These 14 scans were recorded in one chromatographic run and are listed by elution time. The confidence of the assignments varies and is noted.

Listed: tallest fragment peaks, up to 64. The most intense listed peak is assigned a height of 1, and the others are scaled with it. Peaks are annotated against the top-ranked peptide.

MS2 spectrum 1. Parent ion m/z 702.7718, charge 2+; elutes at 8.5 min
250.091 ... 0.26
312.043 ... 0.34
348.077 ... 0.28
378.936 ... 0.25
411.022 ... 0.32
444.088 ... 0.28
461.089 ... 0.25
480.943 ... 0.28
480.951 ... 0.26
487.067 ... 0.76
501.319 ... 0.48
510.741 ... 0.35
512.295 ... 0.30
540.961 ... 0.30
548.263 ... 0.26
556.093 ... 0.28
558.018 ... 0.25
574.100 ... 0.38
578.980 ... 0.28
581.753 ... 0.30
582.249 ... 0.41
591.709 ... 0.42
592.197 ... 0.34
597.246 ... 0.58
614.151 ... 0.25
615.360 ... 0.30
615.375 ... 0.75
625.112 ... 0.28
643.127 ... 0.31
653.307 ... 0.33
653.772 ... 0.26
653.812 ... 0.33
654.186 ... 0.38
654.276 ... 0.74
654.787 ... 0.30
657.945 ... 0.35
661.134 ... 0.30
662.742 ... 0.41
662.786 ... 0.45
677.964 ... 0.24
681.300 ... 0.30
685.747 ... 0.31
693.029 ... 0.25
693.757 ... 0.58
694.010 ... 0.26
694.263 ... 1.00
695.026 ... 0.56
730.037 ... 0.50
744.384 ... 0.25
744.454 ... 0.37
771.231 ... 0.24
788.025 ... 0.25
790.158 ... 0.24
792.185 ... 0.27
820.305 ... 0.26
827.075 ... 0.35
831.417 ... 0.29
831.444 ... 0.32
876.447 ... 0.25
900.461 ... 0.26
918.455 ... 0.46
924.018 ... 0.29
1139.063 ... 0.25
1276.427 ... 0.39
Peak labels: b2 487.07; y4 501.32; b3-H2O 556.09; b3 574.10; y5 615.36; b4-H2O 643.13; precursor-H3PO4++ 653.77; b4 661.13; precursor-H2O++ 693.76; precursor-NH3++ 694.26; b5 790.16; y7 831.44; y8-H2O 900.46; y8 918.46
Plausible peptides:
1. Y[Phospho]Y[Phospho]SSENTRPK (probable, 90%)
Bonds covered: 5 of 9
Precursor neutral mass: 1403.529 Da
Order not shown by the fragments: T7-K10

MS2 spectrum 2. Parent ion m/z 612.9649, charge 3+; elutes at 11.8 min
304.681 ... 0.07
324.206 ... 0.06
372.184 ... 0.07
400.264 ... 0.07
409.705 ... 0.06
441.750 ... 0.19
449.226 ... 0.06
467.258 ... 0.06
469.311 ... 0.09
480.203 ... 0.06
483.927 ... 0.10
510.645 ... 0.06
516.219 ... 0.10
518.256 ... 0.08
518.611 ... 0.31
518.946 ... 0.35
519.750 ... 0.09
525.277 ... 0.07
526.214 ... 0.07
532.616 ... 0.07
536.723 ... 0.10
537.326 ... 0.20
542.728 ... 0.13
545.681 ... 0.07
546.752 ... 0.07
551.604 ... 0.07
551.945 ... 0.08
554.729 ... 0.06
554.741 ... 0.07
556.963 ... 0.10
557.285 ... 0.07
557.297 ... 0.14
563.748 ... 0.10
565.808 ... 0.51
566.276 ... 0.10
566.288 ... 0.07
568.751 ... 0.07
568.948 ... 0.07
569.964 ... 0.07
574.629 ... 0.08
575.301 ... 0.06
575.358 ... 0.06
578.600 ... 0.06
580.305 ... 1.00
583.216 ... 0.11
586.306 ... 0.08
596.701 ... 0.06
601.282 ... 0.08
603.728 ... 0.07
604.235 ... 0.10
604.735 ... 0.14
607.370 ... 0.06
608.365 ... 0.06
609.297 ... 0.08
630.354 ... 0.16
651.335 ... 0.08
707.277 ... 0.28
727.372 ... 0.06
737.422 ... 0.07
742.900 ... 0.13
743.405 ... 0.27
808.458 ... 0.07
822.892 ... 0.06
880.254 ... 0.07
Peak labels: y5++ 304.68; y3 400.26; y4 537.33; b10-NH3++ 542.73; y11-NH3++ 557.30; y11++ 565.81; b12-H3PO4++ 566.28; precursor-H3PO4+++ 580.31; y5 608.37; b6-H3PO4 609.30; b6 707.28; y14++ 742.90; b16-H2O++ 822.89
Plausible peptides:
1. ANS[Phospho]PEKPPEAGAAHKPR (probable, 90%)
Bonds covered: 5 of 16
Precursor neutral mass: 1835.873 Da
Order not shown by the fragments: A1-S3, P4-K6, P7-A12, K15-R17

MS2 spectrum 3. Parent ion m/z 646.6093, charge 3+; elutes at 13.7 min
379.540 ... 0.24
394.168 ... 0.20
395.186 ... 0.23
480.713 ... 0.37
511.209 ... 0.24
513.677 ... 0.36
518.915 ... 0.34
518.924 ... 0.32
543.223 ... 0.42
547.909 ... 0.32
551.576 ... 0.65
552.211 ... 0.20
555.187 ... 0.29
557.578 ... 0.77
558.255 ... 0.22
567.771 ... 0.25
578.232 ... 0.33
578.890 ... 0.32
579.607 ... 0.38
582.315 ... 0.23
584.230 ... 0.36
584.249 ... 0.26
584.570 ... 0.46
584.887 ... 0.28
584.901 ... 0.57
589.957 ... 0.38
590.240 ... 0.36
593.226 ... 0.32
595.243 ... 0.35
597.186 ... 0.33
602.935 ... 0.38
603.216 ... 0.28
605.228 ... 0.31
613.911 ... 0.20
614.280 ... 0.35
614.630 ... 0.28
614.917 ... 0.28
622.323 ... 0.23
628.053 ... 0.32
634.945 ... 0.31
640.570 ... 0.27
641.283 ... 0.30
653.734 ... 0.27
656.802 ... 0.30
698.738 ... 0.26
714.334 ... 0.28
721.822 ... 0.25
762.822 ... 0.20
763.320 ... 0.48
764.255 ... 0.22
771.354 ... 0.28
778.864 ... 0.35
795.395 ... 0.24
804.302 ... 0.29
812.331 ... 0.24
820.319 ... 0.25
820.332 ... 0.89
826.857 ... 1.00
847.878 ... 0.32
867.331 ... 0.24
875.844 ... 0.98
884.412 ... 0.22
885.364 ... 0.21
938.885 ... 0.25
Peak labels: b5-NH3 511.21; b11-NH3++ 653.73; y11-H3PO4++ 656.80; y12++ 762.82; y13-H3PO4++ 771.35; y13++ 820.33; y14-NH3++ 875.84
Plausible peptides:
1. GIQDNS[Phospho]PQHS[Phospho]VENKPK (uncertain, 60%)
Precursor neutral mass: 1936.806 Da

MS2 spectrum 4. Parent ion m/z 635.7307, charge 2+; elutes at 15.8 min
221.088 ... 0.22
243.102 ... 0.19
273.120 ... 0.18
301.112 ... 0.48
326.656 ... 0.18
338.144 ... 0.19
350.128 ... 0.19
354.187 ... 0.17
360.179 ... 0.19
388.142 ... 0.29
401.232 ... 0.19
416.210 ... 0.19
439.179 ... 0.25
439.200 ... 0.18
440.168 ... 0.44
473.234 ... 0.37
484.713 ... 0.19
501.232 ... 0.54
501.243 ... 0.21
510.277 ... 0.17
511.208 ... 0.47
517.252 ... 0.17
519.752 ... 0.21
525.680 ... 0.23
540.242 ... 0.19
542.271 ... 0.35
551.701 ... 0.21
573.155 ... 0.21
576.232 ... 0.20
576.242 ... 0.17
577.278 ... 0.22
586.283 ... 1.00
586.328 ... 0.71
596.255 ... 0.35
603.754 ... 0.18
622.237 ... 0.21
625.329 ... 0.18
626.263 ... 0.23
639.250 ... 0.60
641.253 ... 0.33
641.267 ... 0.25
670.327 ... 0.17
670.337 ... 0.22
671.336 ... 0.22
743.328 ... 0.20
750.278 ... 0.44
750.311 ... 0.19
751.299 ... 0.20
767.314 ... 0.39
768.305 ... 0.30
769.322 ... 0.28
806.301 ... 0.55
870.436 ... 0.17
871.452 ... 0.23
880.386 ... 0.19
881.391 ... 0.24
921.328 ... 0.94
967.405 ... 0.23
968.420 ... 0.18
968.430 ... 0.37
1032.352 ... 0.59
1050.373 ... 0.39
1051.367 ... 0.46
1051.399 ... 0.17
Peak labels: b2 221.09; b3 350.13; y8++ 525.68; y4 576.24; y6 806.30; y7 921.33; y8-H2O 1032.35; y8 1050.37
Plausible peptides:
1. GYEDDDY[Phospho]VSK (probable, 85%)
Bonds covered: 4 of 9
Precursor neutral mass: 1269.447 Da
Order not shown by the fragments: G1-Y2, Y7-K10

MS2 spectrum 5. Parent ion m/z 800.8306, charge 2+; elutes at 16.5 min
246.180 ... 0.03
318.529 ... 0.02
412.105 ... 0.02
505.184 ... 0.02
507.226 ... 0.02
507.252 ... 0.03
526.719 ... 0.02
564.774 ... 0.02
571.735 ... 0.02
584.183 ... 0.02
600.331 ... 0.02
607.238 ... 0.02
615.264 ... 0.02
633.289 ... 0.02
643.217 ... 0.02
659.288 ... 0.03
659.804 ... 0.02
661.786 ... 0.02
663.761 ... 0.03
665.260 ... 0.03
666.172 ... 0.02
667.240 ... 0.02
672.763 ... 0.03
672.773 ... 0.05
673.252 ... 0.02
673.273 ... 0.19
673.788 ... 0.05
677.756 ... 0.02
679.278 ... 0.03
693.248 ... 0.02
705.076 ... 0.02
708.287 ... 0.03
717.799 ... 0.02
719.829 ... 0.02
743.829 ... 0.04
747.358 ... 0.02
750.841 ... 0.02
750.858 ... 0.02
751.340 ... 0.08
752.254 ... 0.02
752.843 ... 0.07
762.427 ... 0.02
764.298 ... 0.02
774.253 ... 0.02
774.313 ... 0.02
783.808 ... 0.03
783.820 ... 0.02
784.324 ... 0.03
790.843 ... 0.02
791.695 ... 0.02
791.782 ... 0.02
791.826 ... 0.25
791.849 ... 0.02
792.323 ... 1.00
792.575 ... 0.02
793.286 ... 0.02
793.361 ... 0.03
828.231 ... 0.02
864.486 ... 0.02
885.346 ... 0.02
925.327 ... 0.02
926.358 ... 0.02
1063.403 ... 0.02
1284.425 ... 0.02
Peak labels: y3 505.18; b7-NH3 659.29; y11-H2O++ 663.76; y11++ 672.77; y12++ 708.29; precursor-H2O++ 791.83; precursor-NH3++ 792.32; y7 925.33
Plausible peptides:
1. QGAPGQHSGFEY[Phospho]SR (favoured, 75%)
2. QGAPGQHSGFEYS[Phospho]R (outside chance, 10%)
3. QGAPGQHS[Phospho]GFEYSR (outside chance, 5%)
Precursor neutral mass: 1599.647 Da

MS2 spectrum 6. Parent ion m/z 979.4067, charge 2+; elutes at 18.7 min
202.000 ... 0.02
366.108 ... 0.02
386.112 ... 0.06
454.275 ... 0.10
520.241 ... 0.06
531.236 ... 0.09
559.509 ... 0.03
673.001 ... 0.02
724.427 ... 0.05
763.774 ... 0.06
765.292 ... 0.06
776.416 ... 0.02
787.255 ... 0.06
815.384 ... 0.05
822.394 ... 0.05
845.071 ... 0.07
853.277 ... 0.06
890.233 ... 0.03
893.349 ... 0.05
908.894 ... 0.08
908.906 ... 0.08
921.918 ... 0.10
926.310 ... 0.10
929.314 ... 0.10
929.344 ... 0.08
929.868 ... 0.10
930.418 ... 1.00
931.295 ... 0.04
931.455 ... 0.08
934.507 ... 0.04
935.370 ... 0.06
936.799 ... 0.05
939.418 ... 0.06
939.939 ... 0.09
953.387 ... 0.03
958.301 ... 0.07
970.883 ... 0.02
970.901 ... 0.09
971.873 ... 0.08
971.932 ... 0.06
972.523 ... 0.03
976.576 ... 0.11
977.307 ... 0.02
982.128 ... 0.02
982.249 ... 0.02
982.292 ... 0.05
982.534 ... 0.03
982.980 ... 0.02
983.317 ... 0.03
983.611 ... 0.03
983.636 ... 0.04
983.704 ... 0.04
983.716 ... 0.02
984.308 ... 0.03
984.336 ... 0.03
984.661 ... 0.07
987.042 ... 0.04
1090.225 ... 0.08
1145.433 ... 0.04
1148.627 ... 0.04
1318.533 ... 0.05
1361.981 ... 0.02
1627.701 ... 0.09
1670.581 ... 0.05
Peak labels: b4 454.28; y4 520.24; y7 893.35; precursor-H3PO4++ 930.42; precursor-NH3++ 970.88; y14-H2O 1670.58
Plausible peptides:
1. LRPSTS[Phospho]VDEEDEESER (outside chance, 35%)
2. LRPST[Phospho]SVDEEDEESER (outside chance, 15%)
3. LRPS[Phospho]TSVDEEDEESER (outside chance, 5%)
Precursor neutral mass: 1956.799 Da

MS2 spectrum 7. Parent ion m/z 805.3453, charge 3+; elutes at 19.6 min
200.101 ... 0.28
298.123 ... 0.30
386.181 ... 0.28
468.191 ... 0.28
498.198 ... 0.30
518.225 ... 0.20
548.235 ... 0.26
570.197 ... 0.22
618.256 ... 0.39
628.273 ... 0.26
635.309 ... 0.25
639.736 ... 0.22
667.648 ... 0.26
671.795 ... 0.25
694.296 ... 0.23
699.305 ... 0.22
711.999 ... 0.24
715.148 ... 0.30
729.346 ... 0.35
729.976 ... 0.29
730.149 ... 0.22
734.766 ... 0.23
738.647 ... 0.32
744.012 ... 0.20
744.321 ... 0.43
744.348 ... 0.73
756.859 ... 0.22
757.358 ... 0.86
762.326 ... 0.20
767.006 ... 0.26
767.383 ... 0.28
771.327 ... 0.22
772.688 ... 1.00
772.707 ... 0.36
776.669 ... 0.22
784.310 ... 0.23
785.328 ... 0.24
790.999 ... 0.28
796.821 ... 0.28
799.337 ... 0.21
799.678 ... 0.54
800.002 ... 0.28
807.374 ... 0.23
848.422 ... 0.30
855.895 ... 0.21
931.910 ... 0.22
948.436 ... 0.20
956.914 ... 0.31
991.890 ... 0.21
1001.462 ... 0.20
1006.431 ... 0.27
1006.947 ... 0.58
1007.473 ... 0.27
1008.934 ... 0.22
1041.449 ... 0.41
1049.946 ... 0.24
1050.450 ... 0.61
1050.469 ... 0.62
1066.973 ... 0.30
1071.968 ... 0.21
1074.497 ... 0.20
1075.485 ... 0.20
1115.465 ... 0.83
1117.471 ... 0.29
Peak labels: b3-H2O 298.12; b6 618.26; b13-H3PO4++ 628.27; b14++ 734.77; y13++ 762.33; precursor-H3PO4+++ 772.69; b15++ 784.31; precursor-H2O+++ 799.34; precursor-NH3+++ 799.68; b19-H3PO4++ 956.91; y18++ 1006.43; y19-NH3++ 1041.45; y19++ 1049.95; y20++ 1115.47
Plausible peptides:
1. SPMSTNSSVHTGS[Phospho]DVEQDAEKK (uncertain, 60%)
2. SPMSTNSSVHT[Phospho]GSDVEQDAEKK (outside chance, 20%)
Precursor neutral mass: 2413.014 Da

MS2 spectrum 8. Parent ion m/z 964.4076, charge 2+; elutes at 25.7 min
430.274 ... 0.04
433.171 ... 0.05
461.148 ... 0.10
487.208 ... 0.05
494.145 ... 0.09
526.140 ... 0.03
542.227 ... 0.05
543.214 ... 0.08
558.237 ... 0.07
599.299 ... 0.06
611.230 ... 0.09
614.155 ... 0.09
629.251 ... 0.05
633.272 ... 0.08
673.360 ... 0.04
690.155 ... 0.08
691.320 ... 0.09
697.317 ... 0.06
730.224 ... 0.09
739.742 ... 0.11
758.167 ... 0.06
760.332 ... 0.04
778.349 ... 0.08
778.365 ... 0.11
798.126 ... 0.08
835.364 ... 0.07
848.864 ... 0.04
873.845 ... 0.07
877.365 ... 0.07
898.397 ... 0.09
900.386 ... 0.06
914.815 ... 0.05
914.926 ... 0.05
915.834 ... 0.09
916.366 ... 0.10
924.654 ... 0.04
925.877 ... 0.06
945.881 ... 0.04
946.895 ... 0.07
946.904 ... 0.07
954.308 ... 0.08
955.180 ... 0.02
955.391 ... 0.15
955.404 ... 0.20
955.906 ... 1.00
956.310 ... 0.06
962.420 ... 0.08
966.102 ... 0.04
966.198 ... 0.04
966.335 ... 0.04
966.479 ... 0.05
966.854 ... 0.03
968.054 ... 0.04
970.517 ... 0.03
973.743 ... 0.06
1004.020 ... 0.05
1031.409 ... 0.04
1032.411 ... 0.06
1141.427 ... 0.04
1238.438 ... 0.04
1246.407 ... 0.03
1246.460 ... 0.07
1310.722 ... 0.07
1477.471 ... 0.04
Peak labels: y4 430.27; b4 461.15; y6 673.36; b7 760.33; y14++ 835.36; precursor-H2O++ 955.40; precursor-NH3++ 955.91; y8 1031.41
Plausible peptides:
1. EEDSSVIHY[Phospho]DNEAIAR (probable, 90%)
Bonds covered: 6 of 15
Precursor neutral mass: 1926.801 Da
Order not shown by the fragments: D3-S4, S5-I7, Y9-D10, N11-E12, A13-R16

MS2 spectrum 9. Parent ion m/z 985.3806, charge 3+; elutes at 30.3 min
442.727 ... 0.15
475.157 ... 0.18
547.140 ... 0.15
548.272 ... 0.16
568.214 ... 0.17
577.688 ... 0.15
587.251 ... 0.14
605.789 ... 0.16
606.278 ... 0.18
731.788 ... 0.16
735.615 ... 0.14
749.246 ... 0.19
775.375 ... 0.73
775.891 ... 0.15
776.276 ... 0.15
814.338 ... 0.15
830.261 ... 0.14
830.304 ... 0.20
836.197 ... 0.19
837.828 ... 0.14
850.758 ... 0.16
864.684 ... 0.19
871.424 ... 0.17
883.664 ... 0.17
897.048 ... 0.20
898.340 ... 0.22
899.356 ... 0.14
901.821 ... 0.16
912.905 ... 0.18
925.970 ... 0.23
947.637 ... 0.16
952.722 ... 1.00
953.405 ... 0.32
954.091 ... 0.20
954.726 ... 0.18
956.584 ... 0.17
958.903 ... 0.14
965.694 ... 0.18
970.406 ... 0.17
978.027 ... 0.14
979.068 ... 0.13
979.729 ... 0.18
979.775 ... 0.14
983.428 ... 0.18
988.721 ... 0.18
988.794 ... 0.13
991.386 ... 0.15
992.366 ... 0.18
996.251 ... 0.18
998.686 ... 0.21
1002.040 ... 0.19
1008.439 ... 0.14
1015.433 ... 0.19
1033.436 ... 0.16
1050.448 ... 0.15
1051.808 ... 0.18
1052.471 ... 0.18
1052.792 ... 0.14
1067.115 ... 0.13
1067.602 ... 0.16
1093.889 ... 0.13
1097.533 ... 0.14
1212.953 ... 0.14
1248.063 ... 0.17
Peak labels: y9++ 548.27; y10++ 605.79; y13++ 775.38; precursor-H3PO4+++ 952.72
Plausible peptides:
1. T[Phospho]Y[Phospho]SDTDSC[Carbamidomethyl]SDIPLEDPDRPVHC[Carbamidomethyl]SK (outside chance, 10%)
2. TY[Phospho]SDTDS[Phospho]C[Carbamidomethyl]SDIPLEDPDRPVHC[Carbamidomethyl]SK (outside chance, 5%)
3. TY[Phospho]S[Phospho]DTDSC[Carbamidomethyl]SDIPLEDPDRPVHC[Carbamidomethyl]SK (outside chance, 5%)
4. TY[Phospho]SDTDSC[Carbamidomethyl]S[Phospho]DIPLEDPDRPVHC[Carbamidomethyl]SK (outside chance, 5%)
Precursor neutral mass: 2953.120 Da

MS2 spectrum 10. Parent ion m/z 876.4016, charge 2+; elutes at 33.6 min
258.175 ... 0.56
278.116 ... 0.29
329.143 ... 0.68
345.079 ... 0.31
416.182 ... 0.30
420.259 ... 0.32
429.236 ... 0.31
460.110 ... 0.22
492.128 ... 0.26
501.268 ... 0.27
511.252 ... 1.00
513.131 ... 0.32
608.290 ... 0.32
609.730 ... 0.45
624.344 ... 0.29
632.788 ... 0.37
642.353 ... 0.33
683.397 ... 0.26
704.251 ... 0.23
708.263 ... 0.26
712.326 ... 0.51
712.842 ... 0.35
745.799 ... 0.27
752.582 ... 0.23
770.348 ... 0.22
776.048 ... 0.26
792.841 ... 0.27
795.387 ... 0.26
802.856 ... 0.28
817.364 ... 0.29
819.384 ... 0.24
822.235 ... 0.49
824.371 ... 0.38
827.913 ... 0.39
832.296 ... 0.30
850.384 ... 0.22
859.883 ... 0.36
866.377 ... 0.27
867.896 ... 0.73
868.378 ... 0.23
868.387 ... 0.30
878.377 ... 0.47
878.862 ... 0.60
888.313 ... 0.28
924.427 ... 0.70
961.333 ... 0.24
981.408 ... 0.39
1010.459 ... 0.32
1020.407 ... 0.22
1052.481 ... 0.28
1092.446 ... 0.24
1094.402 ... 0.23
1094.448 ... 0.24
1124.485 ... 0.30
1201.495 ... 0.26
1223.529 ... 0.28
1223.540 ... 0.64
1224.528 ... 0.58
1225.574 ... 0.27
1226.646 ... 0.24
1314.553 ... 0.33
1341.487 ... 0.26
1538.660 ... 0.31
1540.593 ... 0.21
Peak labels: b3 329.14; b4 416.18; y3-H2O 420.26; int DSIL 429.24; b5-H2O 511.25; b6-H2O 624.34; b6 642.35; y11++ 712.33; y13++ 819.38; y6 866.38; precursor-NH3++ 867.90; y7 981.41; y8-H2O 1092.45; y9 1223.54; y12 1538.66
Plausible peptides:
1. NVDSILEDY[Phospho]ANYKK (favoured, 65%)
2. NVDSILEDYANY[Phospho]KK (outside chance, 35%)
Precursor neutral mass: 1750.789 Da

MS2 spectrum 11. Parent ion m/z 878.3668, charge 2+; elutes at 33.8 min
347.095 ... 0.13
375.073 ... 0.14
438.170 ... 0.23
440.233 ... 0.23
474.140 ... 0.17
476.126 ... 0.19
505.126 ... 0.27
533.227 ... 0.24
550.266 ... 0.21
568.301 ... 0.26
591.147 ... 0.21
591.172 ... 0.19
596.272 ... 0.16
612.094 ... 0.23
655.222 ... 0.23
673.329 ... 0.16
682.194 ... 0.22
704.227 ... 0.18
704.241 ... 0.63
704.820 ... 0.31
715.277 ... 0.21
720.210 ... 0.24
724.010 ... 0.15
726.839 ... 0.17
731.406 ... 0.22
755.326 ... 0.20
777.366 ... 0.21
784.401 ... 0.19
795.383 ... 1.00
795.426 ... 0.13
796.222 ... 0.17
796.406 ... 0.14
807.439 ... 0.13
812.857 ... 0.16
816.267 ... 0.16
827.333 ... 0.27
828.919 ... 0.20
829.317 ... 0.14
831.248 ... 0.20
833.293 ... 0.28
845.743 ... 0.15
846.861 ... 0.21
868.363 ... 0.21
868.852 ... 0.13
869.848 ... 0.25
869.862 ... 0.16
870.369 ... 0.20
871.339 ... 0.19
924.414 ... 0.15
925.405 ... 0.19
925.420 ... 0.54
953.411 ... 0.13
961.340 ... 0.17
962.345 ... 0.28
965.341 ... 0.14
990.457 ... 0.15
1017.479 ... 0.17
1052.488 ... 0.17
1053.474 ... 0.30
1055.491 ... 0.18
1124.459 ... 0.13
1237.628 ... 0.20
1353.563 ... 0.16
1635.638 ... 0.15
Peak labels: b2 375.07; b3 476.13; b4 591.15; b5 704.24; y7-H2O 777.37; y7 795.38; precursor-NH3++ 869.85; y8 924.41; b7 961.34; y9 1052.49
Plausible peptides:
1. MY[Phospho]TDIQEPM[Oxidation]FSAAR (probable, 90%)
Bonds covered: 6 of 13
Precursor neutral mass: 1754.719 Da
Order not shown by the fragments: M1-Y2, P8-R14

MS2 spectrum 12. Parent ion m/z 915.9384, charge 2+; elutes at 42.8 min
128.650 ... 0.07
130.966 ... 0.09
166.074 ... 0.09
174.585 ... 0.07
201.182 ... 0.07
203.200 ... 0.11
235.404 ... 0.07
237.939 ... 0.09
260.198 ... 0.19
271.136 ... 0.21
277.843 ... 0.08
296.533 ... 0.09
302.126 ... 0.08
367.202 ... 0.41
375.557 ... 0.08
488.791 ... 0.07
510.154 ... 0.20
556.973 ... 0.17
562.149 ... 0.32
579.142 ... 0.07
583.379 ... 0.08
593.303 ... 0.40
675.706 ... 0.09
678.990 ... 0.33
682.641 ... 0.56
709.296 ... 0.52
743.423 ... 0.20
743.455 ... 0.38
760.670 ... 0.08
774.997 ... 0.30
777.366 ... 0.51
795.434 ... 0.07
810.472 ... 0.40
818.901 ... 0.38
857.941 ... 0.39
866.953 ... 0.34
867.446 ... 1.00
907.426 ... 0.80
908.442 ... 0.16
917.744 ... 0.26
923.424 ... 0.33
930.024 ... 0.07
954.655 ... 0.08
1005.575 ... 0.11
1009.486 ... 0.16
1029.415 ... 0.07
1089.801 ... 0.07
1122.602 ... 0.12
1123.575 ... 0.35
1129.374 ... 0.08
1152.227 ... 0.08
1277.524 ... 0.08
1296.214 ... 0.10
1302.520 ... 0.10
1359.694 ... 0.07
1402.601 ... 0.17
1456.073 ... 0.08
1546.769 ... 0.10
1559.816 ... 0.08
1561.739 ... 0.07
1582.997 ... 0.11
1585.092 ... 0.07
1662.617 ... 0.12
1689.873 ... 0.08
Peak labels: y2 260.20; b6 709.30; y8-H3PO4 810.47; precursor-H3PO4++ 866.95; precursor-NH3++ 907.43; y8 908.44; b8 923.42; y9 1009.49; y10 1122.60; b11 1302.52
Plausible peptides:
1. AKNS[Phospho]DLLTS[Phospho]PDVGLLK (probable, 90%)
Bonds covered: 5 of 15
Precursor neutral mass: 1829.862 Da
Order not shown by the fragments: A1-L6, S9-D11, V12-L14, L15-K16

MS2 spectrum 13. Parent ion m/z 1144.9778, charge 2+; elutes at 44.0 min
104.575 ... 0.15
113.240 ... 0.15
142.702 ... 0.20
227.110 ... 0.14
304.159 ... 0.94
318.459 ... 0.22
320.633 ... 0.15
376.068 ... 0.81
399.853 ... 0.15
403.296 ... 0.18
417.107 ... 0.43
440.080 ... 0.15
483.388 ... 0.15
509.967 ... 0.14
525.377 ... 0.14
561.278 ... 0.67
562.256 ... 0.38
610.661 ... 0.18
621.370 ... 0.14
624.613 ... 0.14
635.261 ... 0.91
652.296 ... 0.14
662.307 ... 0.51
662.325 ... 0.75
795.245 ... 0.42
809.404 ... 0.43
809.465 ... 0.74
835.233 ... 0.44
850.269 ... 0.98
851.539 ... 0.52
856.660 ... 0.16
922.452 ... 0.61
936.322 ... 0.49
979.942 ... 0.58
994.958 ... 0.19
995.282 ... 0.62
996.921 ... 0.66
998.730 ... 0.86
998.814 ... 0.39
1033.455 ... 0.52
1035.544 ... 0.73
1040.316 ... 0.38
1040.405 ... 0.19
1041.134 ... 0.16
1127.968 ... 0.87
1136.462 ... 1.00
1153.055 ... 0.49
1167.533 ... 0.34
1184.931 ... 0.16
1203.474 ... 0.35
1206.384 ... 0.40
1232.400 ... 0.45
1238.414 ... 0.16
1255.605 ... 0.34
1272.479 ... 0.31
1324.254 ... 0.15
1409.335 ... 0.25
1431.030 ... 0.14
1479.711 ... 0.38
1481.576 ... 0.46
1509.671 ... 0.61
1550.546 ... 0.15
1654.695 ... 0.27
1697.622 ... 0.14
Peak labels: y2 304.16; b5 635.26; y5 662.31; y7 922.45; y15-H2O++ 996.92; y8 1035.54; precursor-NH3++ 1136.46; y12 1654.70
Plausible peptides:
1. YDQDLC[Carbamidomethyl]Y[Phospho]TDILFTEQER (favoured, 80%)
2. YDQDLC[Carbamidomethyl]YT[Phospho]DILFTEQER (outside chance, 5%)
Precursor neutral mass: 2287.941 Da

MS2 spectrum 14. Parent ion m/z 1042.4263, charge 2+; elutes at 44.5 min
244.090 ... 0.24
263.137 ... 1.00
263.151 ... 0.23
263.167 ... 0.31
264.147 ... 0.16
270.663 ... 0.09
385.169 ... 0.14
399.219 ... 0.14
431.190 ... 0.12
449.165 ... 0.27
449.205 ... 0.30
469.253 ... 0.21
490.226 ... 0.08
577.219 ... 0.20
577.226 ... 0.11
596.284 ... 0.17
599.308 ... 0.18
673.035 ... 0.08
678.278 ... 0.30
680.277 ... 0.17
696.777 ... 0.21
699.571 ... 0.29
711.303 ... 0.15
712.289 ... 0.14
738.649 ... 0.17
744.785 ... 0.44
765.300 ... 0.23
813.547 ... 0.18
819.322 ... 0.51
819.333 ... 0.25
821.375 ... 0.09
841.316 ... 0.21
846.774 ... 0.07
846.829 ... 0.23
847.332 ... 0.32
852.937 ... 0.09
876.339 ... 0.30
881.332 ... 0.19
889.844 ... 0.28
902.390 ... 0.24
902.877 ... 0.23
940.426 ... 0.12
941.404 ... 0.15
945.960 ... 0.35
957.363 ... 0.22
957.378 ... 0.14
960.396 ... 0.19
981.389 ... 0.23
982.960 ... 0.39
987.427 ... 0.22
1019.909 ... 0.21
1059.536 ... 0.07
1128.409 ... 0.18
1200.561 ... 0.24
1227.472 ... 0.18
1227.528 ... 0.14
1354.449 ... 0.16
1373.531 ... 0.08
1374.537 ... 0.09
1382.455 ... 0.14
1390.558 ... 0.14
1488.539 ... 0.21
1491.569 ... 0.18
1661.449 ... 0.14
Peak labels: y2 263.14; y4-H2O 431.19; int DFGE 449.17; y4 449.21; b4 469.25; y6 711.30; b12++ 744.79; b6 841.32; b14++ 846.83; b14++ 13C 847.33; b10-H2O 1227.47; b11 1373.53; b11 13C 1374.54; b12 1488.54
Plausible peptides:
1. HFIAEY[Phospho]DTSTQDFGEPF (probable, 90%)
Bonds covered: 7 of 16
Precursor neutral mass: 2082.838 Da
Order not shown by the fragments: H1-A4, E5-Y6, D7-Q11, P16-F17

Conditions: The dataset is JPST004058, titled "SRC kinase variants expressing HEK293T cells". The specimen is from Homo sapiens. Conditions of this sample: strain: HEK293T; material: cell lysate; extract: TiO2 phosphopeptide enrichment. The protease here was trypsin.